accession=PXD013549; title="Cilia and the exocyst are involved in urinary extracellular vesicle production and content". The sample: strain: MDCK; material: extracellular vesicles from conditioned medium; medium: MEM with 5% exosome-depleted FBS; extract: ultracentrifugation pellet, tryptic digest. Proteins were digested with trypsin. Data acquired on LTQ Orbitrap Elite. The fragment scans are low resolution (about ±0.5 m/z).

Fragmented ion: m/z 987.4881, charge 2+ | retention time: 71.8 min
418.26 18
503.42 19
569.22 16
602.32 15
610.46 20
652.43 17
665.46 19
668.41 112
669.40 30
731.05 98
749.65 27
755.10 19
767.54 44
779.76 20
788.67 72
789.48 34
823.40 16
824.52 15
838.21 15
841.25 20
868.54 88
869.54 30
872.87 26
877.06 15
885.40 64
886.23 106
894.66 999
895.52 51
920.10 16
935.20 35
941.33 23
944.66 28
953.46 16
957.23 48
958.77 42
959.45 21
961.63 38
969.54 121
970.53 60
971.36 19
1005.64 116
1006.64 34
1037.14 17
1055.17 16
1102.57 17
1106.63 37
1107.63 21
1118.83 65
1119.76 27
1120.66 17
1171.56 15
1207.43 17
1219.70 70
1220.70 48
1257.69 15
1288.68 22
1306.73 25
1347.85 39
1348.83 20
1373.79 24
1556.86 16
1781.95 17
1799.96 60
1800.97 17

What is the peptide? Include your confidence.
ADPDDLQTLHTVHLQDR
Confidence: firm, 99%

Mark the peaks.
* 418.26 = y3
* 610.46 = y10(2+)
* 668.41 = y5
* 669.40 = y5 13C
* 731.05 = y12(2+)
* 749.65 = y6-18
* 767.54 = y6
* 788.67 = y13(2+)
* 868.54 = y7
* 869.54 = y7 13C
* 894.66 = y15(2+)
* 969.54 = b9
* 970.53 = b9 13C
* 1005.64 = y8
* 1006.64 = y8 13C
* 1106.63 = b10
* 1107.63 = b10 13C
* 1118.83 = y9
* 1119.76 = y9 13C
* 1219.70 = y10
* 1220.70 = y10 13C
* 1288.68 = b12-18
* 1306.73 = b12
* 1347.85 = y11
* 1348.83 = y11 13C
* 1556.86 = b14
* 1781.95 = b16-18
* 1799.96 = b16
* 1800.97 = b16 13C

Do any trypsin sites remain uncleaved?
None were missed.

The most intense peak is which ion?
That peak, m/z 894.66, is y15(2+): the last 15 residues (PDDLQTLHTVHLQDR), charge 2+.

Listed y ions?
y3, y5, y6, y7, y8, y9, y10, y11, y12, y13 and y15.